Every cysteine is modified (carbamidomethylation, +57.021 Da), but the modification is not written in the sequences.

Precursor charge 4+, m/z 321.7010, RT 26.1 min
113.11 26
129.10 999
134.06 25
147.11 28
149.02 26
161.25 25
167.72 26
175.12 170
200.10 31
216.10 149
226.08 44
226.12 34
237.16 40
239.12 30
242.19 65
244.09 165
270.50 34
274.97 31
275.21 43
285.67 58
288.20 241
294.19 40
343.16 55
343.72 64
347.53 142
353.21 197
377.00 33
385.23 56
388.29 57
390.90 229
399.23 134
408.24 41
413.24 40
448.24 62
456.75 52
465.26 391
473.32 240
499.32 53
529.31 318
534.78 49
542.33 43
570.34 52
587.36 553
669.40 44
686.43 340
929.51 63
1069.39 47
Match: ILKNEVNGKLR
Estimated confidence: 99%
PTMs: none
Molecular formula: C56H102N18O16
Theoretical neutral mass: 1282.7721 Da
Error: +2.2 ppm
Intensity explained: 66%
Residues the ladder does not order: G8-K9
Explained peaks:
175.12: y1
216.10: internal NE-CO
226.08: internal NE-H2O
237.16: y4++
242.19: internal LK
244.09: internal NE
285.67: y5-NH3++
288.20: y2
294.19: y5++
343.16: internal NEV
343.72: y6++
353.21: y9+++
390.90: y10+++
399.23: y7-H2O++
408.24: y7++
456.75: y8-NH3++
465.26: y8++
473.32: y4
529.31: y9++
570.34: y5-NH3
587.36: y5
669.40: y6-NH3
686.43: y6
929.51: y8

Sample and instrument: Organism of origin: Homo sapiens. Cleavage enzyme: trypsin. Fragmentation: HCD.